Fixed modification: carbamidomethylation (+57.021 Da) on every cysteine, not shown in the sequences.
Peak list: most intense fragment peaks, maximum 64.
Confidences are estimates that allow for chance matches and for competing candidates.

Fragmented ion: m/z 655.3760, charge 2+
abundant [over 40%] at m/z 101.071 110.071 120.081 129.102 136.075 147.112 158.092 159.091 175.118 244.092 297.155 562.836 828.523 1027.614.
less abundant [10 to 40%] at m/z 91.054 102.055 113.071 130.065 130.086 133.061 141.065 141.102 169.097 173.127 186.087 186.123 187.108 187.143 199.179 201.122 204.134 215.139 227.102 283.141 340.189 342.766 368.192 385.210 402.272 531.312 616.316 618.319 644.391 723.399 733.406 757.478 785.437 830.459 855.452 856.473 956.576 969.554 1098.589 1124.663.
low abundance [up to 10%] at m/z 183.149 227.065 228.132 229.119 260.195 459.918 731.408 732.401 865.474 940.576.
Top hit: NAPAQAILEAALK (0.99)
Modifications: none
Chemical formula: C58H100N16O18
Precursor mass error: -2.1 ppm
Cleavages seen: 10 of 12
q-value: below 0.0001
Protein: Diacylglycerol kinase (MEDL_54357, A0A8S3UFB3)
Position in protein: 330-342
Species: Mytilus edulis
Peak assignments: 129.102 = y1-H2O; 147.112 = y1; 101.071 = immonium Q; 158.092 = a2; 828.523 = y8; 1027.614 = y10; 562.836 = y11 2+; 297.155 = internal-PAQ; 130.086 = y1-NH3; 757.478 = y7; 956.576 = y9; 1124.663 = y11; 368.192 = internal-APAQ; 644.391 = y6; 186.087 = b2; 531.312 = y5; 402.272 = y4; 102.055 = immonium E; 283.141 = b3; 385.210 = internal-LEAA; 260.195 = y2

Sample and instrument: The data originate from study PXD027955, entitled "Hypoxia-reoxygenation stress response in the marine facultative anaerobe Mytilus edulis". Sample: Mytilus edulis. Recorded for this sample: material: digestive gland mitochondria; extract: phosphoprotein enrichment; treatment: normoxic control. Cleaved with trypsin. Tandem mass spectra were obtained on Q Exactive.